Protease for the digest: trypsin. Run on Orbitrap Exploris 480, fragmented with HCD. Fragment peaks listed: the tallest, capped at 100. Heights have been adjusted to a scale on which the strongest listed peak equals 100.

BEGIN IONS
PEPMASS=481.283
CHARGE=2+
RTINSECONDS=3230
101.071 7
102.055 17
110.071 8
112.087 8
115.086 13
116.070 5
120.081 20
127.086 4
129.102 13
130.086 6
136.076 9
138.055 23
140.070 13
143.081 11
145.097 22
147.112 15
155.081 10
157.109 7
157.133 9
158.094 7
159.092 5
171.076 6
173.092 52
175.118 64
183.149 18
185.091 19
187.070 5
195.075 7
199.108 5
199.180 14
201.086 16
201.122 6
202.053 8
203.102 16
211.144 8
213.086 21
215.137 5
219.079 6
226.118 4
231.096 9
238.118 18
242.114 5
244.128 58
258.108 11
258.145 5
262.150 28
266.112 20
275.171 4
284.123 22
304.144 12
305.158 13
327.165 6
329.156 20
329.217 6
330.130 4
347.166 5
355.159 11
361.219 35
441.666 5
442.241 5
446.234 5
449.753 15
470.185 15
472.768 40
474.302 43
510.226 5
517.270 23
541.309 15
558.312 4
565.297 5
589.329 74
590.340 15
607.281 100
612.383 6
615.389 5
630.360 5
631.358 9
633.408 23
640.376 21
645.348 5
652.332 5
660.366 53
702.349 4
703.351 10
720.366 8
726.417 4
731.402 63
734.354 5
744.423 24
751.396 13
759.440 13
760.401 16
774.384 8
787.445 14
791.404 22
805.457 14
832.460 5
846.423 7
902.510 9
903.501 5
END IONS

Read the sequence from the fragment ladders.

Precursor neutral mass is 960.551 Da (m/z 481.283, charge state 2+).

From the C-terminus, the y series, with water plus one proton (19.018) as its origin:
y1 175.118: +156.100 = R
y ion 633.408: +458.290 = an unresolved gap
y ion 805.457: +172.049 = perhaps D + G (order unknown)
MH+ exceeds the last y ion by 156.10, corresponding to R

Reading from the N-terminal end, the b series starts at a proton (1.007):
b ion 329.156: +328.149 = an unresolved gap
b ion 442.241: +113.085 = L/I
b ion 541.309: +99.068 = V
b ion 640.376: +99.067 = V
b ion 787.445: +147.069 = F
What remains between the final b ion and the whole peptide (MH+, less water)? 156.10 = R

Together the steps give R(172.049 Da)LVVFR, with each open stretch written as its mass. Leu and Ile weigh the same, so both are written L.

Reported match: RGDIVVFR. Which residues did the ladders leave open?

172.049: GD, 172.048 by calculation
Total: 960.550 Da calculated, 960.551 Da from the precursor.

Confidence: 99%
Matched peaks:
175.118	y1
633.408	y5
805.457	y7
329.156	b3
442.241	b4
541.309	b5
640.376	b6
787.445	b7
157.109	y1-18
158.094	y1-17
305.158	y2-17
731.402	y6-17
262.150	b5-18^2
612.383	a6
472.768	prec-17^2
112.087	immonium R-17
120.081	immonium F
Likely also present: TAAIPGYDR, charge 2, m/z 482.25; its peaks: b2 173.092, b3 244.128, y4 510.226, y5 607.281, y6 720.366, y7 791.404